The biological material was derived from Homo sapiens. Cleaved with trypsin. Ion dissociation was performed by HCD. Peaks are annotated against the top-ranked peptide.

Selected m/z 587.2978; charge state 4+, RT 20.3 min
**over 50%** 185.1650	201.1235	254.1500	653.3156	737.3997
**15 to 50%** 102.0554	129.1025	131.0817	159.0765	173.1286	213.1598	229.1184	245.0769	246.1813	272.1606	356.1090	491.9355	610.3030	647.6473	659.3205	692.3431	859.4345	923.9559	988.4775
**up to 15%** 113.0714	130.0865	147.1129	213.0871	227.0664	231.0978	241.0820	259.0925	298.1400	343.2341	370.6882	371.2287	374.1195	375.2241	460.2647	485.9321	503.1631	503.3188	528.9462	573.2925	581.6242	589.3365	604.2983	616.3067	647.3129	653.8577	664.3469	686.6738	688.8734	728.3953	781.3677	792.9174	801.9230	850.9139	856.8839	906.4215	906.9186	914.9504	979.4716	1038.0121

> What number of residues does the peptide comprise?
Residue count: 21.

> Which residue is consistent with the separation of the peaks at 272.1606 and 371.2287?
Observed 99.0681, residue mass 99.0684, matched to valine (V).

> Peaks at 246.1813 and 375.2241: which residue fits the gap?
With a residue mass of 129.0426, glutamate (E) matches the gap of 129.0428.

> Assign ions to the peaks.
{"y1 +K": 147.1129, "y2 +V": 246.1813, "y3 +E": 375.2241, "y4 +K": 503.3188, "y8(2+)": 460.2647, "y12(2+)": 688.8734, "y13(2+) +P": 737.3997, "y13(3+)": 491.9355, "y14(2+) +E": 801.9230, "y15(2+) +D": 859.4345, "y15(3+)": 573.2925, "y16(2+) +E": 923.9559, "y16(3+)": 616.3067, "y17(2+) +E": 988.4775, "y17(3+)": 659.3205, "y18(2+) +V": 1038.0121, "y18(3+)": 692.3431, "b2 +AS": 159.0765, "b3 +L": 272.1606, "b4 +V": 371.2287, "y1-18": 129.1025, "y1-17": 130.0865, "y13-18(2+)": 728.3953, "y14-18(2+)": 792.9174, "y15-17(2+)": 850.9139, "y16-18(2+)": 914.9504, "y17-18(2+)": 979.4716, "b3-18": 254.1500, "a2": 131.0817, "a4": 343.2341, "int SL-28": 173.1286, "int LV-28": 185.1650, "int SL": 201.1235, "int LV": 213.1598, "int ED-18": 227.0664, "int VE": 229.1184, "int EE-28": 231.0978, "int EE-18": 241.0820, "int ED": 245.0769, "int EE": 259.0925, "int EPA": 298.1400, "int EED-18": 356.1090, "int EED": 374.1195, "int EEDE": 503.1631, "immonium E": 102.0554}

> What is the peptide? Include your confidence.
ASLVEEDEPAEKENSSKKEVK
How sure: very strong
Could also be: none

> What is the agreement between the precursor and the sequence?
The theoretical value, m/z 587.2972, yields a relative error of +1.0 ppm.

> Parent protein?
CCAAT/enhancer-binding protein zeta (CEBPZ, Q03701), residues 99 to 119.

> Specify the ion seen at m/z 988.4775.
The ion y17(2+) accounts for m/z 988.4775: the last 17 residues (EEDEPAEKENSSKKEVK), charge 2+.

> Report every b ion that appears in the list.
b2, b3 and b4.